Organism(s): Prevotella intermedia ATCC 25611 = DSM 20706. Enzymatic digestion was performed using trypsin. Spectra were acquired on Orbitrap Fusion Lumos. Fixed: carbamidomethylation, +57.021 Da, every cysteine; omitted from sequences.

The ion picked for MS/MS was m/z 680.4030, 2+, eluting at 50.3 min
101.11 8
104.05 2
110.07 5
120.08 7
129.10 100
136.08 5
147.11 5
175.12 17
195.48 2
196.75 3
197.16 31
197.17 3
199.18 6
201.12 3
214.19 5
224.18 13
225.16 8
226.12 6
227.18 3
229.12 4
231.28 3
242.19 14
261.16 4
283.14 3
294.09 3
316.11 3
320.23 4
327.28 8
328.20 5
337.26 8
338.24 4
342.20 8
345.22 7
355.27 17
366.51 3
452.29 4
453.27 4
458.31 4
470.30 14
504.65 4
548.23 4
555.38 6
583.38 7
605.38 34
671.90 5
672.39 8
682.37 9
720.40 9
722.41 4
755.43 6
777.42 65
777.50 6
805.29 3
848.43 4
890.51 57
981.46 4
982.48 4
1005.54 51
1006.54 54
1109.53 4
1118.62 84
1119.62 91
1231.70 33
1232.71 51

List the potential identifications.
KLLDIGDFIGIR [99%]

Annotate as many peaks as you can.
175.12 y1, 345.22 y3, 458.31 y4, 605.38 y5, 720.40 y6, 777.42 y7, 890.51 y8, 1005.54 y9, 1118.62 y10, 1231.70 y11, 242.19 b2, 355.27 b3, 470.30 b4, 583.38 b5, 755.43 b7, 328.20 y3-NH3, 224.18 b2-H2O, 225.16 b2-NH3, 337.26 b3-H2O, 338.24 b3-NH3, 452.29 b4-H2O, 453.27 b4-NH3, 101.11 a1, 214.19 a2, 327.28 a3, 555.38 a5, 671.90 parent-NH3^2, 199.18 int. LL-CO, 201.12 int. LD-CO, 227.18 int. LL, 229.12 int. LD, 261.16 int. FI, 342.20 int. LLD, 120.08 imm F, 1006.54 y9 13C, 1119.62 y10 13C